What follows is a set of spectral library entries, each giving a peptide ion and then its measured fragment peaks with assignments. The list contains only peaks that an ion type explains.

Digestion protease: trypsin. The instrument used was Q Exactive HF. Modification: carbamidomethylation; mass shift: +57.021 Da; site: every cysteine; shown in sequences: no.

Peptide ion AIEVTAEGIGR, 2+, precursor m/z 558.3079
157.134 100 a2
175.117 9 y1
183.113 21 int(VT-H2O)
185.128 60 b2
201.123 34 int(VT)
314.172 25 b3
402.245 32 y4
531.289 16 y5
602.324 23 y6
703.368 65 y7
802.440 48 y8
931.486 52 y9
Reliability: 0.99

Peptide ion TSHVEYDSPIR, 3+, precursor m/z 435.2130
110.071 63 immonium H
136.076 78 immonium Y
175.119 100 y1
193.131 25 y3 2+
225.100 15 int(SH)
288.203 38 y2
326.146 42 b3
385.256 80 y3
425.214 28 b4
472.288 61 y4
554.259 37 b5
587.313 22 y5
Reliability: 0.99